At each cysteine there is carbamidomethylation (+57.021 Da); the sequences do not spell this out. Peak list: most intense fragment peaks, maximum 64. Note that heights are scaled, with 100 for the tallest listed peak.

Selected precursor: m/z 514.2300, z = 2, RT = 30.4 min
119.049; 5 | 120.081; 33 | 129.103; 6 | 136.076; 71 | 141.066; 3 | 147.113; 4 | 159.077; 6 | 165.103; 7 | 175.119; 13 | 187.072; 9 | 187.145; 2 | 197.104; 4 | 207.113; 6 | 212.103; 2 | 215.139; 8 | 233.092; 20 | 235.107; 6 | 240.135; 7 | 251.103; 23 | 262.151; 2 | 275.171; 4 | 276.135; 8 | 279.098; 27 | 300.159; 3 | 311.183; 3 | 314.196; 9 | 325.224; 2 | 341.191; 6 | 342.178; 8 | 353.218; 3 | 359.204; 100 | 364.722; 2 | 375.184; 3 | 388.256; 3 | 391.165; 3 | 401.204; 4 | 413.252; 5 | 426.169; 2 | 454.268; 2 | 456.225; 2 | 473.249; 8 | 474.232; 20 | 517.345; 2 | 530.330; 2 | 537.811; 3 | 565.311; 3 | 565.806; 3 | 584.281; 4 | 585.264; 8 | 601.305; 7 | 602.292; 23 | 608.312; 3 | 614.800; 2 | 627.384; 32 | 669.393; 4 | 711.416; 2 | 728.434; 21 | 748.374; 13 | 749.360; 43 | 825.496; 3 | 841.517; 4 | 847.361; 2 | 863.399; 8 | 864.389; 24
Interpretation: YDFQN[+0.9840]PSR, 80%; alternatively YDFQ[+0.9840]NPSR, 20%
Too few site-determining ions to place the modification firmly.
Species: Homo sapiens | Precursor neutral mass: 1026.445 Da
Annotated peaks under the best match: 120.081 -> Imm-F; 136.076 -> Imm-Y; 175.119 -> y1; 251.103 -> a2; 262.151 -> y2; 276.135 -> int FQ; 279.098 -> b2; 341.191 -> y3-H2O; 342.178 -> y3-NH3; 359.204 -> y3; 375.184 -> y6++; 391.165 -> int DFQ; 426.169 -> b3; 456.225 -> y4-H2O; 474.232 -> y4; 584.281 -> y5-H2O; 585.264 -> y5-NH3; 602.292 -> y5; 749.360 -> y6; 847.361 -> y7-NH3; 864.389 -> y7

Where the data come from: Origin (species): Homo sapiens. Digestion protease: trypsin. Method used for fragmentation: HCD.